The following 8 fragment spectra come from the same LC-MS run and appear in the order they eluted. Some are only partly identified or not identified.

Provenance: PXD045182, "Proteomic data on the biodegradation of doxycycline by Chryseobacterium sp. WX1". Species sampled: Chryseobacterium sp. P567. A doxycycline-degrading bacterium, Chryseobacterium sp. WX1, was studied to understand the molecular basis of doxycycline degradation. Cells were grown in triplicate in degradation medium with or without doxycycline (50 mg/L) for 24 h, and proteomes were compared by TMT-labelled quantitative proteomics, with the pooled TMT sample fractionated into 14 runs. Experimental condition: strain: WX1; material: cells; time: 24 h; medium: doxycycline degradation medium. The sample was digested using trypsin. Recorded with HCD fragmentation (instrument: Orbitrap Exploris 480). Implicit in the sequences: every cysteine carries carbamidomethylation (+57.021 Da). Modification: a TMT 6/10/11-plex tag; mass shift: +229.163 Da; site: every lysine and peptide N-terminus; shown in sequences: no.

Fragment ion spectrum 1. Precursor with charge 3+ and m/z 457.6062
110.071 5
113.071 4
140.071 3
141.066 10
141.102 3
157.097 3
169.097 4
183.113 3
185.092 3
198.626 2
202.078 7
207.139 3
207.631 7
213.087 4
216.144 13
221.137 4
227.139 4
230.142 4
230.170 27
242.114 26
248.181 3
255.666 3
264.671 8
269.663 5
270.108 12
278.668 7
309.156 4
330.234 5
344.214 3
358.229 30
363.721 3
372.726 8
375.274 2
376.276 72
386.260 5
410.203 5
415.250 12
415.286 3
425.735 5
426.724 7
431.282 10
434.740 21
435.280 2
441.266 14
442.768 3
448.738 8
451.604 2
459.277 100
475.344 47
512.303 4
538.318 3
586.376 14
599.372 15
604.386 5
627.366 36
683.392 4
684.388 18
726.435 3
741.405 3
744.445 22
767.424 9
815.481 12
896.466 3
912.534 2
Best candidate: QTPAGT(-h2o)EVK (0.85)
PTMs: dehydration on T6
Precursor mass error: -0.2 ppm
Peak identities: b2 (459.277), y1 (376.276), y2 (475.344), b4 (627.366), b1 (358.229), whole tag (230.170), y5 (744.445), b5 (684.388), a4 (599.372), y3-H2O (586.376), b2-H2O (441.266), y6 (815.481), int(GT(-h2o)E) (270.108), a2 (431.282), int(GT(-h2o)) (141.066), b6 (767.424), y5^2 (372.726), y3 (604.386), a1 (330.234), int(GT(-h2o)-CO) (113.071), int(T(-h2o)E) (213.087), int(PA) (169.097), int(PAGT(-h2o)) (309.156), int(PA-CO) (141.102), b7 (896.466), y5-H2O^2 (363.721), y4^2 (344.214), b3-H2O (538.318), y5-H2O (726.435), int(T(-h2o)E-CO) (185.092), y7 (912.534), prec-H2O^3 (451.604)

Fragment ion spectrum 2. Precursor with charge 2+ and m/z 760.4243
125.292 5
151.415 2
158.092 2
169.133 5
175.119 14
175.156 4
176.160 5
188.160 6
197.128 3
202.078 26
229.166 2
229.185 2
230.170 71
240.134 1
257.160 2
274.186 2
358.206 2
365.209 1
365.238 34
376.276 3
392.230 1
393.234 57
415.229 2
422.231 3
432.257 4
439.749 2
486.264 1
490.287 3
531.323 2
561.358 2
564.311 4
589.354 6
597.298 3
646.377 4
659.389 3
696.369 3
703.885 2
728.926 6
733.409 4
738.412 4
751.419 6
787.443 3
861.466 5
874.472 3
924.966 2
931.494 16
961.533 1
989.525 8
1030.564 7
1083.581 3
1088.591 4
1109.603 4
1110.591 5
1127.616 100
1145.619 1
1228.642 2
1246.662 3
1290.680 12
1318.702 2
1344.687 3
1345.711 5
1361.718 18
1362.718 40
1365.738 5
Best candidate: YPVGSQQVGTVR (0.75)
Peak identities: y11 (1127.616), whole tag (230.170), b1 (393.234), a1 (365.238), y9 (931.494), y1 (175.119), b7 (989.525), y10 (1030.564), b3 (589.354), prec-H2O^2 (751.419), y11-NH3 (1110.591), b6 (861.466), int(PV-CO) (169.133), b5 (733.409), y4 (432.257), y11^2 (564.311), y11-H2O (1109.603), b4 (646.377), b8 (1088.591), b10 (1246.662), y7 (787.443), y8 (874.472), y6 (659.389), b2 (490.287), int(PV) (197.128), int(PVGSQQ) (597.298), a3 (561.358), y5 (531.323), y2-NH3 (257.160), y4-NH3 (415.229), y3-NH3 (358.206), y1-NH3 (158.092), b10-H2O (1228.642), y2 (274.186), a7 (961.533), b9 (1145.619)

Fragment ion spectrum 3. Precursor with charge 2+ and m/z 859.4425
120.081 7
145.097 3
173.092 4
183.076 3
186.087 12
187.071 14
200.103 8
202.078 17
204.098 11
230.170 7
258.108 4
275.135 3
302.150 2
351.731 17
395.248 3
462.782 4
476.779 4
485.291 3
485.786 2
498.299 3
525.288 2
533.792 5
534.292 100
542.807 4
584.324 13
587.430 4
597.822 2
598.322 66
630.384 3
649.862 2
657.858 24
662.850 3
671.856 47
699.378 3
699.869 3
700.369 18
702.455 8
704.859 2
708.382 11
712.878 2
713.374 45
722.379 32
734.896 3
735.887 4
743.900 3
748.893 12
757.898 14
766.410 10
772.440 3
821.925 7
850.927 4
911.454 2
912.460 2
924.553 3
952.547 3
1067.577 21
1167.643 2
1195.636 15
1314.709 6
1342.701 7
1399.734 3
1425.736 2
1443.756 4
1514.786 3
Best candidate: KDSYDQFTAQG (0.99)
PTMs: only the fixed ones
Precursor mass error: -1.2 ppm
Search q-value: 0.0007
Peak identities: b5^2 (534.292), b6^2 (598.322), b7^2 (671.856), b8-H2O^2 (713.374), b8^2 (722.379), b5 (1067.577), b6 (1195.636), b9^2 (757.898), y2-NH3 (187.071), y2-H2O (186.087), b9-H2O^2 (748.893), y2 (204.098), b2 (702.455), int(AQ) (200.103), b7 (1342.701), imm. F (120.081), b10^2 (821.925), whole tag (230.170), a7 (1314.709), int(TA) (173.092), prec-NH3^2 (850.927), b8 (1443.756), y3-NH3 (258.108), b1 (587.430), a4 (924.553), int(TA-CO) (145.097), b4 (952.547), y3 (275.135), b9 (1514.786), b7-H2O^2 (662.850), a6 (1167.643), b8-H2O (1425.736), b5-H2O^2 (525.288)

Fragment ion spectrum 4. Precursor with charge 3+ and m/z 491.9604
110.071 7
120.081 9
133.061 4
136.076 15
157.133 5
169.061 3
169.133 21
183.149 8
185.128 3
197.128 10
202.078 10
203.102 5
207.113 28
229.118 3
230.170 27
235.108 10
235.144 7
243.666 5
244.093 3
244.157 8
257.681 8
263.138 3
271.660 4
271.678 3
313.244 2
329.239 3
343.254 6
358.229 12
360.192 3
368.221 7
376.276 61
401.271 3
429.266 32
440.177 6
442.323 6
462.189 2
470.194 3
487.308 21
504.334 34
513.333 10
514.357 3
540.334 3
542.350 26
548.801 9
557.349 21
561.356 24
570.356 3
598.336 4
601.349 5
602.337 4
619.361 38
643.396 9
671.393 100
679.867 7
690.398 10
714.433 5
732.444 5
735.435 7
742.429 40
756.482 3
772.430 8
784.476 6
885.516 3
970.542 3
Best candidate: QAIEALN(deam)QK (0.99)
PTMs: deamidation on N7
Precursor mass error: -0.7 ppm
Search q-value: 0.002
Peak identities: b4 (671.393), y1 (376.276), b5 (742.429), y3 (619.361), y2 (504.334), b2 (429.266), whole tag (230.170), b3 (542.350), y2-NH3 (487.308), b1 (358.229), a4 (643.396), y2-NH3^2 (244.157), int(AI-CO) (157.133), y4-H2O (714.433), y3-H2O (601.349), y4 (732.444), y3-NH3 (602.337), a2 (401.271), int(AI) (185.128), a3 (514.357), int(LN(deam)) (229.118), int(N(deam)Q) (244.093), b7 (970.542)

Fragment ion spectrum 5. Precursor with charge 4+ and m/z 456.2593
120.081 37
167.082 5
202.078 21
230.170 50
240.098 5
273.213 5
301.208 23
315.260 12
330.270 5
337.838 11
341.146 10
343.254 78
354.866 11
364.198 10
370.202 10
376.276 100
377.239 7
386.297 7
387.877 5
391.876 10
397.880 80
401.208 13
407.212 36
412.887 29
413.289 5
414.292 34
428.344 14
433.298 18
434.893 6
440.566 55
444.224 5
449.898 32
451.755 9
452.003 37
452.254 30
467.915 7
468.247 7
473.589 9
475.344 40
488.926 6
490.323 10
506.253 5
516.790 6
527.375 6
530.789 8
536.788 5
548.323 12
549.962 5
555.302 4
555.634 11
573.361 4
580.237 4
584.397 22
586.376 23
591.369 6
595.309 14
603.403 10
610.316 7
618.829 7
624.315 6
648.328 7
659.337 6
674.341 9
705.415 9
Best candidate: AILGINPGSEQVK + a calcium ion in place of two protons (+37.947 Da) (site open) (0.90)
Peak identities: y1 (376.276), whole tag (230.170), y2 (475.344), prec-NH3^4 (452.003), b2 (414.292), prec-NH3^4+i (452.254), b1 (301.208), y3-NH3 (586.376), b4 (584.397), y3 (603.403), prec-H2O^4 (451.755), a2 (386.297), y10^2 (648.328), b3 (527.375), y7^2 (506.253), a1 (273.213)

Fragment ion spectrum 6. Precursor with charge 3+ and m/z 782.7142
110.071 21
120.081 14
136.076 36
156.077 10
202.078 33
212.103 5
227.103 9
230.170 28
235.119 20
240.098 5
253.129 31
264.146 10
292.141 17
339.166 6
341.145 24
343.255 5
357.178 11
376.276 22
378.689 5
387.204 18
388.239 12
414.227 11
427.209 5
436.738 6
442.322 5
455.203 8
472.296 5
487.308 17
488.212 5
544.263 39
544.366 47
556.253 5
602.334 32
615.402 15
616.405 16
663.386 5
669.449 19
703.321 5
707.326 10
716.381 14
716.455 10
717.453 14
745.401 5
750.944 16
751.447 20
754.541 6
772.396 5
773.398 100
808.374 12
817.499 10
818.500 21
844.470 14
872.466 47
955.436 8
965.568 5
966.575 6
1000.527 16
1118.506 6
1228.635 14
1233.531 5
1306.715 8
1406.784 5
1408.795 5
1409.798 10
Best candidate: SAVDNGVQLDYFTYPGHPH (0.99)
PTMs: only the fixed ones
Precursor mass error: -3.1 ppm
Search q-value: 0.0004
Peak identities: b6 (773.398), b7 (872.466), y5 (544.263), imm. Y (136.076), b4 (602.334), y2 (253.129), whole tag (230.170), imm. H (110.071), y2-H2O (235.119), b3 (487.308), int(PGH) (292.141), b8 (1000.527), imm. F (120.081), b5 (716.381), b10 (1228.635), a7 (844.470), y7 (808.374), b2 (388.239), int(QLD) (357.178), y1 (156.077), y6 (707.326), int(YPGH) (455.203), y8 (955.436), y9 (1118.506), y10 (1233.531), a6 (745.401)

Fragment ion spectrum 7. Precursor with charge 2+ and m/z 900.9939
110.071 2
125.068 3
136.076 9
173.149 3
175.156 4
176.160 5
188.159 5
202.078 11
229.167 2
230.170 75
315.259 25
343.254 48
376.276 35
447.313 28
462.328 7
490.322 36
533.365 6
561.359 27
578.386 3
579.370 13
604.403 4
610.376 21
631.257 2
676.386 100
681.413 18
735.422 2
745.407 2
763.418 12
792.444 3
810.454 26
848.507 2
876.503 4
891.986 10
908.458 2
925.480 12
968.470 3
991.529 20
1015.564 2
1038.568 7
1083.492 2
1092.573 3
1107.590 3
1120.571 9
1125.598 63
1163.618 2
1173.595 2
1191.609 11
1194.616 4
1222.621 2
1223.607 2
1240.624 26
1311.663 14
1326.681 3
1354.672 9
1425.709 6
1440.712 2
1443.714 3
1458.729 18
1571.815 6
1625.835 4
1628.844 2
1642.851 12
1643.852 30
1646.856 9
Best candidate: LFAN(deam)SIDEAYAK (0.99)
PTMs: deamidation on N4
Precursor mass error: +1.2 ppm
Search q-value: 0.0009
Peak identities: b4 (676.386), whole tag (230.170), y8 (1125.598), b1 (343.254), b2 (490.322), y1 (376.276), y2 (447.313), b3 (561.359), y9 (1240.624), y5 (810.454), a1 (315.259), y3 (610.376), b7 (991.529), y4 (681.413), y11 (1458.729), y10 (1311.663), y6 (925.480), b5 (763.418), b9 (1191.609), prec-H2O^2 (891.986), b10 (1354.672), b8 (1120.571), imm. Y (136.076), y7 (1038.568), a2 (462.328), a3 (533.365), b11 (1425.709), b6 (876.503), y5-H2O (792.444), y8-H2O (1107.590), a10 (1326.681), a8 (1092.573), y9-NH3 (1223.607), y9-H2O (1222.621), a9 (1163.618), b9-H2O (1173.595), a5 (735.422), a6 (848.507), y11-H2O (1440.712), y6-NH3 (908.458), b5-H2O (745.407)

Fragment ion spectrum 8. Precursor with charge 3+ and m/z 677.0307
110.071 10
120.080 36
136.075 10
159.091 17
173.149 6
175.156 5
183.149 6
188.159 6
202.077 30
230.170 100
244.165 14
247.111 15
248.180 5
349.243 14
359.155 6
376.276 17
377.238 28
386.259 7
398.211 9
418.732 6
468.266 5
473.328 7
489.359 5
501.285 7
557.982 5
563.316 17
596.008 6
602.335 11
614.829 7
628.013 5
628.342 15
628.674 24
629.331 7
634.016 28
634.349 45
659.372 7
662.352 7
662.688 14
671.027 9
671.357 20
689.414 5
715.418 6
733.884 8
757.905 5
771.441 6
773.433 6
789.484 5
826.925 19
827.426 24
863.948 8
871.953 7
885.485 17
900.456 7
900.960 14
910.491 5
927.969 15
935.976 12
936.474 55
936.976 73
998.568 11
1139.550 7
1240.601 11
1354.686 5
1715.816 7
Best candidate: no reliable match